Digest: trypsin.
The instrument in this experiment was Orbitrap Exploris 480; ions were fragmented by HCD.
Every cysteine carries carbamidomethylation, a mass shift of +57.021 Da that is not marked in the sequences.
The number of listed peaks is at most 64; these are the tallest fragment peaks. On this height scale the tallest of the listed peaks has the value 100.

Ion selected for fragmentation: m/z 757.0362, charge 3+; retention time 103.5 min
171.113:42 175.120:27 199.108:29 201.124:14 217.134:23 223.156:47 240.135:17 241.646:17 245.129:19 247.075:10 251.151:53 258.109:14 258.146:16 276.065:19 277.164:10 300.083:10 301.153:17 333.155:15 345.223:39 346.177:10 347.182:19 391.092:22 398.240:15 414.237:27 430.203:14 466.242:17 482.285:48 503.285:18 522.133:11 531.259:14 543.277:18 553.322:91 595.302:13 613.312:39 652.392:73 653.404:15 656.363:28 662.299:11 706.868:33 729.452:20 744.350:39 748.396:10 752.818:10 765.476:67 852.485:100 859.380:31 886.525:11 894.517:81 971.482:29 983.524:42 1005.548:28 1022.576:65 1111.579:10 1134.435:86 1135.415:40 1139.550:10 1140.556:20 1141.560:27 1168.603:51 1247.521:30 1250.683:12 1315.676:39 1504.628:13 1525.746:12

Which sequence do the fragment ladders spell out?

Given a precursor m/z of 757.0362 and a charge of 3+, the neutral mass equals 2268.087 Da.

y series, read from the C-terminus, beginning at water plus a proton (19.018):
y1 175.120: +156.102 = R
y3 345.223: +170.103 = a gap that could be A + V, or G + L/I
y4 482.285: +137.062 = H
y5 553.322: +71.037 = A
y6 652.392: +99.070 = V
y7 765.476: +113.084 = L/I
y8 894.517: +129.041 = E
y9 1022.576: +128.059 = Q
y11 1250.683: +228.107 = a gap that could be D + L/I, or E + V, or M + P
y13 1525.746: +275.063 = a gap that could be C(+57.02) + D
Delta (MH+ - last y): 743.35 = a gap of unknown composition

b series, N-terminal residue first, counted from a proton (1.007):
b2 251.151: +250.144 = a gap that could be H + L/I
b4 466.242: +215.091 = a gap that could be N + T, or Q + S
b5 613.312: +147.070 = F
b6 744.350: +131.038 = M
b7 859.380: +115.030 = D
b9 1134.435: +275.055 = a gap that could be C(+57.02) + D
b10 1247.521: +113.086 = L/I
b12 1504.628: +257.107 = a gap that could be A + W, or E + Q

Given the precursor mass, the b ion at 859.380 and the y ion at 1250.683 break bonds that are 160.04 apart: C(+57.02)
Given the precursor mass, the b ion at 1134.435 and the y ion at 1250.683 break bonds that are 115.02 apart: D

Partial sequence: (250.144 Da)(215.091 Da)FMDCDLQELVAH(170.103 Da)R. L is written for L/I.

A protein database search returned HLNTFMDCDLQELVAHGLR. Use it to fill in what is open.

The gap of 250.144 is HL, calculated 250.143.
The gap of 215.091 is NT, calculated 215.091.
The gap of 170.103 is GL, calculated 170.106.
Calculated mass 2268.078 Da; observed 2268.087 Da.

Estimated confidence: 0.99
Fragment annotation:
internal-VA: 171.113
y1: 175.120
a2: 223.156
y4 2+: 241.646
internal-MD: 247.075
b2: 251.151
internal-QE: 258.109
internal-DC: 276.065
y5 2+: 277.164
y3: 345.223
b3-H2O: 347.182
internal-DCD: 391.092
b4: 466.242
y4: 482.285
y9-NH3 2+: 503.285
internal-MDCD: 522.133
y5: 553.322
b5-H2O: 595.302
b5: 613.312
y6: 652.392
b6: 744.350
b12 2+: 752.818
y7: 765.476
b7: 859.380
y8: 894.517
y9-NH3: 1005.548
y9: 1022.576
b9: 1134.435
b10: 1247.521
y11: 1250.683
b12: 1504.628
y13: 1525.746